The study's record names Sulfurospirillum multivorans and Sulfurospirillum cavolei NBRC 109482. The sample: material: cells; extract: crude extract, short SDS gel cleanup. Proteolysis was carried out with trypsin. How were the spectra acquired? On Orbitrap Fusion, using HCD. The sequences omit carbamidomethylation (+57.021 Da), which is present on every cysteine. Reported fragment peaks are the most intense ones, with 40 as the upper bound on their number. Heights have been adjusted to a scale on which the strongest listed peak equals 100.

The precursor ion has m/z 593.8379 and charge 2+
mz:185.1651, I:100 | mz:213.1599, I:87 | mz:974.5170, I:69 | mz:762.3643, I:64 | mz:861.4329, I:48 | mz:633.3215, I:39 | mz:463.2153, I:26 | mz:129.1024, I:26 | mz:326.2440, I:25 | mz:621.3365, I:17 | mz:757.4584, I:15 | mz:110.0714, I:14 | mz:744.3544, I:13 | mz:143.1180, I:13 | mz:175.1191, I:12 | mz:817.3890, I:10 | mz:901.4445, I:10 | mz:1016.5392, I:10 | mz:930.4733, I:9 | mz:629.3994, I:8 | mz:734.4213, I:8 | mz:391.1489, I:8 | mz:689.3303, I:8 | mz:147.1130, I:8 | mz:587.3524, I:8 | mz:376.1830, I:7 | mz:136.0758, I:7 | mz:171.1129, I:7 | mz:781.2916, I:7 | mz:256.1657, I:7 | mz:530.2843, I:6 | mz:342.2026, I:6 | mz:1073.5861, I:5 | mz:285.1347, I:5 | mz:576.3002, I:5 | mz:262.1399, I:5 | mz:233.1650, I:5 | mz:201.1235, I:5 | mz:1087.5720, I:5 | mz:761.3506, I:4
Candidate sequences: {"LVLVEGISNDK": "99%"}
Modified residues: none | Chemical formula: C52H91N13O18 | Calculated monoisotopic mass: 1185.6605 Da | Precursor error: +0.6 ppm | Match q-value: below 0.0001 | Precursor neutral mass: 1185.661 Da
Assigned peaks: y1-H2O = 129.1024, internal GI-CO = 143.1180, y1 = 147.1130, internal GI = 171.1129, a2 = 185.1651, internal IS = 201.1235, b2 = 213.1599, y2 = 262.1399, b3 = 326.2440, internal LVE = 342.2026, y3 = 376.1830, y4 = 463.2153, y5 = 576.3002, y6 = 633.3215, y7-H2O = 744.3544, y7 = 762.3643, y8 = 861.4329, y9 = 974.5170, y10 = 1073.5861
Apparently also in the isolation window: VGVLQDICGPK, charge 2, m/z 593.32; its peaks: b3 = 256.1657, y6 = 689.3303, y7 = 817.3890, y8 = 930.4733